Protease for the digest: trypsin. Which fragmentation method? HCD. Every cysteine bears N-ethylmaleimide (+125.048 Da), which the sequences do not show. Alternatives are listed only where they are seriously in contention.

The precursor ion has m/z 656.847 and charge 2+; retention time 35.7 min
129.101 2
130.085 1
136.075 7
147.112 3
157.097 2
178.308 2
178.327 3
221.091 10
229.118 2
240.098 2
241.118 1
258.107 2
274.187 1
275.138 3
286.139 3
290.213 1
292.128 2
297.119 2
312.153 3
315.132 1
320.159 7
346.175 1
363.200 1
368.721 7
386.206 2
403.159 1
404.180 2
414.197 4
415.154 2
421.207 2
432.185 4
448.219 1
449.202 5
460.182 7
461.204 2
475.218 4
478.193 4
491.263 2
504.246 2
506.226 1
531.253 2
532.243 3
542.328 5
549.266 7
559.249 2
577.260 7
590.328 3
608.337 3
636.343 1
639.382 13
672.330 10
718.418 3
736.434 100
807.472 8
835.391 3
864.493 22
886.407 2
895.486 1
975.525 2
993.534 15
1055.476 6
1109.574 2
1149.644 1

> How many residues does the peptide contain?
13 residues in total.

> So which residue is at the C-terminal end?
Lysine (K).

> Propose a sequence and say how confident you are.
1. YGVEGAPPPAQVK [99%]

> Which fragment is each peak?
| m/z | ion |
|---|---|
| 147.11 | y1 |
| 542.33 | y5 |
| 639.38 | y6 |
| 736.43 | y7 |
| 368.72 | y7++ |
| 807.47 | y8 |
| 864.49 | y9 |
| 993.53 | y10 |
| 221.09 | b2 |
| 320.16 | b3 |
| 449.20 | b4 |
| 506.23 | b5 |
| 577.26 | b6 |
| 129.10 | y1-H2O |
| 130.09 | y1-NH3 |
| 975.53 | y10-H2O |
| 559.25 | b6-H2O |
| 421.21 | a4 |
| 549.27 | a6 |
| 157.10 | int(GV) |
| 229.12 | int(VE) |
| 286.14 | int(GVE) |
| 363.20 | int(APPP) |
| 491.26 | int(PPPAQ) |
| 590.33 | int(PPPAQV) |
| 136.08 | imm(Y) |
Further peaks fit a co-eluting peptide: EQGYYPADDVR (2+), giving b2 258.11, y2 274.19, b3 315.13, b4 478.19, y6 672.33, y7 835.39, y9 1055.48